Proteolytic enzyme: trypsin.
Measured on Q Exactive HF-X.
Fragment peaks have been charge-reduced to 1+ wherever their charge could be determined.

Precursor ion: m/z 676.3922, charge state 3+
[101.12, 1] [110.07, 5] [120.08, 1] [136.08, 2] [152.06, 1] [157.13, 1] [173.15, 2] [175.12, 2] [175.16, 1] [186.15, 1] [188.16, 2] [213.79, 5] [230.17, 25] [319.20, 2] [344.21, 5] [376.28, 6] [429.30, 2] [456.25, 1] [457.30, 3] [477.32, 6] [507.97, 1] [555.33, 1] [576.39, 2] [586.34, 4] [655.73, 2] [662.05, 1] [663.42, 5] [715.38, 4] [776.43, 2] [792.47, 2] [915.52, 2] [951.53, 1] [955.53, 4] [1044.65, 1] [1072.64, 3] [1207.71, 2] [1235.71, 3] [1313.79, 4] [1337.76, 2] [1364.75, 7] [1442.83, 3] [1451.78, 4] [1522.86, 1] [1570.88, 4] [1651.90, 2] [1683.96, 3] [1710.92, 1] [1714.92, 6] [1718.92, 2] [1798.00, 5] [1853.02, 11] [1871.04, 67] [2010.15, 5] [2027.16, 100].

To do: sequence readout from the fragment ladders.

The 3+ precursor at m/z 676.3922 corresponds to a neutral mass of 2026.155 Da.

y series, read from the C-terminus, starting from water plus a proton (19.018):
y1 376.28: +357.26 = K(+229.16)
y2 477.32: +101.04 = T
y3 576.39: +99.07 = V
y4 663.42: +87.03 = S
y5 792.47: +129.05 = E
y6 955.53: +163.06 = Y
y? 1570.88: +615.35 = residues left unassigned
y? 1683.96: +113.08 = L/I
Remaining mass between the last y ion and MH+: 343.20 = N with the terminal +229.16

The b series is read from the N-terminus and starts from a proton (1.007):
b1 344.21: +343.20 = N with the terminal +229.16
b2 457.30: +113.09 = L/I
b3 586.34: +129.04 = E
b4 715.38: +129.04 = E
b5 1072.64: +357.26 = K(+229.16)
b6 1235.71: +163.07 = Y
b7 1364.75: +129.04 = E
b8 1451.78: +87.03 = S
b10 1651.90: +200.12 = possibly L/I + S, or T + V
From the end of the b ladder to the whole peptide (MH+, less water): 357.25 = K(+229.16)

So the match is [+229.1629]-NLEEK[+229.1629]YESVTK[+229.1629], and its mass works out to 2026.156 Da. These steps cannot tell L from I.

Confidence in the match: 0.99
What each peak is: imm(Y) (136.08); intact tag (230.17); b1 (344.21); y1 (376.28); a2 (429.30); b2 (457.30); y2 (477.32); y3 (576.39); b3 (586.34); y4 (663.42); b4 (715.38); y5 (792.47); y6 (955.53); a5 (1044.65); b5 (1072.64); a6 (1207.71); b6 (1235.71); b7 (1364.75); b8 (1451.78); y9 (1570.88); b10 (1651.90); y10 (1683.96); precursor (2027.16)